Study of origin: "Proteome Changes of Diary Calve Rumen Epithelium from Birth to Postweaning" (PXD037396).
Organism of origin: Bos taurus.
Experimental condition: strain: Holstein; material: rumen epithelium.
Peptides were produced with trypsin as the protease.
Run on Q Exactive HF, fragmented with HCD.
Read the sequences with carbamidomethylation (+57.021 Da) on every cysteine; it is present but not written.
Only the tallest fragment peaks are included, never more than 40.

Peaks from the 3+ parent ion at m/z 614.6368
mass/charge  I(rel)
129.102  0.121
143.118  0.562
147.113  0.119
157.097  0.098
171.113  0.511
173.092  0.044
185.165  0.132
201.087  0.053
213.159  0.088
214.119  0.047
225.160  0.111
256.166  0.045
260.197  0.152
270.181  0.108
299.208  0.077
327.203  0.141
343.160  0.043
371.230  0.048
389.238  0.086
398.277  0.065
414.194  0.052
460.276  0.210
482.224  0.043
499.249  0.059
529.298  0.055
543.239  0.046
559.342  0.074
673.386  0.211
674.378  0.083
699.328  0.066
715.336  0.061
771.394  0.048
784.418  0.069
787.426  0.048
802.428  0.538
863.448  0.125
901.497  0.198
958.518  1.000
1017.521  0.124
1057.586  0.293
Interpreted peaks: 147.113 is y(1) +K | 260.197 is y(2) +I | 863.448 is y(7) | 715.336 is y(11)(2+) | 201.087 is b(2) +EA | 129.102 is y(1)-H2O | 173.092 is a(2)
Likeliest peptide: EALVDCYKPTEEFIK
Match probability: 90%
Lower-ranked matches: -
Modified residues: only the fixed ones
Mass error: -1.7 ppm
Share of listed intensity explained: 11%
Bonds covered: 5 of 14
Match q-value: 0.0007
Likely also present: GIVGVENVAELK, charge 2, m/z 614.35; its peaks: 171.113 is b(2) | 270.181 is b(3) | 327.203 is b(4) | 389.238 is y(3) | 460.276 is y(4) | 559.342 is y(5) | 673.386 is y(6) | 802.428 is y(7) | 901.497 is y(8) | 958.518 is y(9) | 1057.586 is y(10)